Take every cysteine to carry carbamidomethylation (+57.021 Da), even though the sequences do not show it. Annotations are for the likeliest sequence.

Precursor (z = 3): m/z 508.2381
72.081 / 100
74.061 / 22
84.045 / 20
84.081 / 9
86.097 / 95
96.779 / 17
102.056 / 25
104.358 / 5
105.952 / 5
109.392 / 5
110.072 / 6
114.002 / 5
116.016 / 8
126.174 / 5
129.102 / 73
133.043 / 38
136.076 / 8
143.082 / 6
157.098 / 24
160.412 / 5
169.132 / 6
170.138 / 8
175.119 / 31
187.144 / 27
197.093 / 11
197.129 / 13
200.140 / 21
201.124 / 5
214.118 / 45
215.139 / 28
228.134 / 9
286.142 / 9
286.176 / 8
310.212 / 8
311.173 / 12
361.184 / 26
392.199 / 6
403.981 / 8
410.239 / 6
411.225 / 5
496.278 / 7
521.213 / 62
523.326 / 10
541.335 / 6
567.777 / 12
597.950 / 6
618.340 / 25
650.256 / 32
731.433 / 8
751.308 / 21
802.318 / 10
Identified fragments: Imm-V 72.081; Imm-L/I 86.097; y4 521.213; b2 214.118; Imm-C(cam) 133.043; y5 650.256; y1 175.119; internal IT 215.139; internal IT-CO 187.144; y3 361.184; Imm-E 102.056; Imm-T 74.061; y6 751.308; internal NI-CO 200.140; Imm-E-H2O 84.045; internal IT-H2O 197.129; b2-NH3 197.093; b5-H2O 523.326; internal NI 228.134; internal TLA 286.176; b5 541.335; b4-H2O 410.239; b4-NH3 411.225
First choice: VNITLACTECGER, 0.99
Intensity explained: 68%
Protein: Large ribosomal subunit protein bL33A (rpmGA, P56849)
Protein positions: 3-15
Precursor neutral mass: 1521.692 Da

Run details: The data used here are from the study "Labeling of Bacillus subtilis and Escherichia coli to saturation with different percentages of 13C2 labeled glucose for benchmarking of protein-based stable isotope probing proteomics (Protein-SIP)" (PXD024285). Organisms in this study: Escherichia coli and Bacillus subtilis subsp. subtilis 6051-HGW. For digestion, trypsin was used. The measurements used Q Exactive Plus as the mass spectrometer and HCD for fragmentation.